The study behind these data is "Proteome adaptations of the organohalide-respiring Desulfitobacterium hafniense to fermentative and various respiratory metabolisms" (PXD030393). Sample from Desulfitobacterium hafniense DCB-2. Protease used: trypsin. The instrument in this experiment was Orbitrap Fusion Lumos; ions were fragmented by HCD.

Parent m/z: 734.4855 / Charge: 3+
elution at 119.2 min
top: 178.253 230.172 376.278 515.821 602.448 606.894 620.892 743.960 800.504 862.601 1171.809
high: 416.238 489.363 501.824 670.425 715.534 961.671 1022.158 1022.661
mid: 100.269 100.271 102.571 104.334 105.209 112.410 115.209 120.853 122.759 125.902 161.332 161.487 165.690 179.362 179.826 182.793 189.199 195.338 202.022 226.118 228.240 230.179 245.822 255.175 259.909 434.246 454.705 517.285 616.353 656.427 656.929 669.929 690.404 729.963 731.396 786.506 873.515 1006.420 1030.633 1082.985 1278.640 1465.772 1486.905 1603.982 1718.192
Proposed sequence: (tmt)-GETVGK(tmt)PLVFLILK(tmt)
Confidence: firm
PTMs: a TMT 6/10/11-plex tag on the N-terminus, a TMT 6/10/11-plex tag on K6 and a TMT 6/10/11-plex tag on K14; Intensity explained: 54%; Backbone bonds with an ion: 10 of 13; Protein's organism: Desulfitobacterium hafniense; Observed mass: 2200.435 Da
Fragment assignments: y1 (376.28), y2 (489.36), y3 (602.45), y4 (715.53), y5 (862.60), y6 (961.67), y8 (1171.81), b2 (416.24), b3 (517.29), b4 (616.35), b6 (1030.63), b6^2 (515.82), b8^2 (620.89), b9^2 (670.43), b10 (1486.91), b10^2 (743.96), b11^2 (800.50), cleaved tag (230.17)